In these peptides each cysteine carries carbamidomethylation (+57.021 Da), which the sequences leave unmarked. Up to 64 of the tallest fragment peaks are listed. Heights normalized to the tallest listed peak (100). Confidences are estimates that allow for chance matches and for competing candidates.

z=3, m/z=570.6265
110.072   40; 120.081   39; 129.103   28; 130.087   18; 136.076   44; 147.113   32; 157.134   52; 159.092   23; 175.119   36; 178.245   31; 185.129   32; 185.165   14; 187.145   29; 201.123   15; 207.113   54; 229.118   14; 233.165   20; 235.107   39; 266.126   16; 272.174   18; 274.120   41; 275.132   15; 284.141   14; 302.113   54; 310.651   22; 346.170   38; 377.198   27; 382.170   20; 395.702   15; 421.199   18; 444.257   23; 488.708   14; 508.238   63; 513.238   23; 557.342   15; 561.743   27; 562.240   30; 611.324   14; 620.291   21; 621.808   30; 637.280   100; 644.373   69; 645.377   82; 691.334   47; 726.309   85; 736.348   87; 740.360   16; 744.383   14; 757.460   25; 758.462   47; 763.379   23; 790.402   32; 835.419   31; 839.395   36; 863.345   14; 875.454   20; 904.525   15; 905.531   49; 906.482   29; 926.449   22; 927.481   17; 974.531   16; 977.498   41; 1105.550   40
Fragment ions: y5+ (637.280), y6+ (736.348), y4+ (508.238), a2+ (157.134), int. PWHQAA (691.334), y9+ (977.498), imm. H (110.072), y10+ (1105.550), y1+ (175.119), b2+ (185.129), y7+ (835.419), y11++ (621.808), y3+ (377.198), imm. W (159.092), y13++ (763.379), int. PWHQA (620.291), b8+ (875.454), int. PWH (421.199), b9+ (974.531)
Likeliest peptide: LAPWHQAAVVEMAMR (99%)
Mods: none
Calculated mass: 1708.8542 Da
Mass error: +2.1 ppm
Cleavages seen: 10 of 14
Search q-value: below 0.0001
Neutral mass: 1708.858 Da
Stretches of unproven order: L1-A2, P3-W4, A13-M14
Probably mixed in: AYFISLTAPR (2+, m/z 569.82): b2+ (235.107), y2+ (272.174), y4+ (444.257), y5+ (557.342), y6+ (644.373), y7+ (757.460), y8+ (904.525)

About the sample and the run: Sample origin: Moorella thermoacetica ATCC 39073. Sample conditions: strain: ATCC 39073. Protease for the digest: trypsin. How were the spectra acquired? On Orbitrap Fusion Lumos, using HCD.